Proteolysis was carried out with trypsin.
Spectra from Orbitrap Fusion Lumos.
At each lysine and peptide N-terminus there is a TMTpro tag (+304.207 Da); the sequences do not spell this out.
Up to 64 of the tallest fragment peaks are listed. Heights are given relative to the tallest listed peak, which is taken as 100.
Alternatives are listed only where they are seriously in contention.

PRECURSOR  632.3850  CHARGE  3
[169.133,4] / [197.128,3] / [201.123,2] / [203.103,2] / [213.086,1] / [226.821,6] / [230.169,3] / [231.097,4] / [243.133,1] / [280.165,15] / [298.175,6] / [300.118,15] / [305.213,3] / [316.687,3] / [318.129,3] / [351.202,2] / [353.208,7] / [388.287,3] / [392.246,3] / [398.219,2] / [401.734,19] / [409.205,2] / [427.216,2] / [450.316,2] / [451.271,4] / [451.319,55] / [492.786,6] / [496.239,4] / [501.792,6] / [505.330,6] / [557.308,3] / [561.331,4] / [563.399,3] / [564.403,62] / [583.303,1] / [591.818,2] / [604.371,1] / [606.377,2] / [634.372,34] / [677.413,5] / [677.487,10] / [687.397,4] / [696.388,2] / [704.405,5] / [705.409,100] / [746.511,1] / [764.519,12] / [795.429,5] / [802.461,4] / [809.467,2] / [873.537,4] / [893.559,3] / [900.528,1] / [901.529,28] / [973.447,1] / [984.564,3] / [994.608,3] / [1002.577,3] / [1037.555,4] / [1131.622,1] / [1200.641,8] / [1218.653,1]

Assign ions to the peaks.
| m/z | ion |
|---|---|
| 451.32 | y1+ +K |
| 564.40 | y2+ +L |
| 677.49 | y3+ +L |
| 764.52 | y4+ +S |
| 893.56 | y5+ +E |
| 994.61 | y6+ +T |
| 392.25 | b1+ +S |
| 505.33 | b2+ +L |
| 634.37 | b3+ +E |
| 705.41 | b4+ +A |
| 802.46 | b5+ +P |
| 901.53 | b6+ +V |
| 1002.58 | b7+ +T |
| 1131.62 | b8+ +E |
| 1218.65 | b9+ +S |
| 746.51 | y4-H2O+ |
| 687.40 | b4-H2O+ |
| 984.56 | b7-H2O+ |
| 1200.64 | b9-H2O+ |
| 606.38 | a3+ |
| 677.41 | a4+ |
| 873.54 | a6+ |
| 169.13 | PV-CO internal |
| 197.13 | PV internal |
| 201.12 | VT internal |
| 203.10 | TE-CO internal |
| 213.09 | TE-H2O internal |
| 231.10 | TE internal |
| 243.13 | LE internal |
| 280.17 | PVT-H2O internal |
| 298.18 | PVT internal |
| 300.12 | TES-H2O internal |
| 318.13 | TES internal |
| 427.22 | PVTE internal |
| 305.21 | intact tag |

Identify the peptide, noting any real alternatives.
  SLEAPVTESLLK, confident

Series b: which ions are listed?
b1, b2, b3, b4, b5, b6, b7, b8 and b9.